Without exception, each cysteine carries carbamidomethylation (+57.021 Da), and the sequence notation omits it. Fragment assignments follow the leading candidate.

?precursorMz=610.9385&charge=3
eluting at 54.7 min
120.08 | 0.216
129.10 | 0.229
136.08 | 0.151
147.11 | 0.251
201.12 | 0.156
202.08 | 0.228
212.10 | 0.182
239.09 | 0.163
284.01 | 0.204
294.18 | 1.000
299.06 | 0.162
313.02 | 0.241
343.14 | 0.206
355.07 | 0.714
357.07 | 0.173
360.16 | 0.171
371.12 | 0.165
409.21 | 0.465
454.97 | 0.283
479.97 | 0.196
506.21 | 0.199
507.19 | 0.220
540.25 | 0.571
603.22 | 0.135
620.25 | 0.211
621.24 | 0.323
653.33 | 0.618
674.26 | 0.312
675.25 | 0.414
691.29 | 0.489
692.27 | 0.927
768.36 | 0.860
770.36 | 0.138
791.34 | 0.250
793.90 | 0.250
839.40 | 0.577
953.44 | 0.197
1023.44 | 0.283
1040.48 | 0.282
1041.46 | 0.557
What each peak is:
147.11	y1 +K
294.18	y2 +F
409.21	y3 +D
540.25	y4 +M
653.33	y5 +L
768.36	y6 +D
839.40	y7 +A
953.44	y8 +N
1040.48	y9 +S
212.10	b2 +NP
343.14	b3 +M
506.21	b4 +Y
621.24	b5 +N[Deamidated]
692.27	b6 +A
791.34	b7 +V
129.10	y1-18
1023.44	y9-17
674.26	b6-18
675.25	b6-17
202.08	internal SN
360.16	internal DLM
507.19	internal PMYN[Deamidated]
120.08	imm. F
136.08	imm. Y
Candidate sequences:
1. NPMYN[Deamidated]AVSNADLMDFK (90%)
2. NPMYNAVSN[Deamidated]ADLMDFK (5%)
Elemental formula: C79H119N19O27S2
Intensity explained: 68%
Source protein: Natriuretic peptides A (NPPA, P01160)
Taxon: Homo sapiens
Precursor neutral mass: 1829.794 Da
Order taken from the database: N1-P2

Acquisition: The sample under study is from Homo sapiens. MS2 fragmentation method: HCD.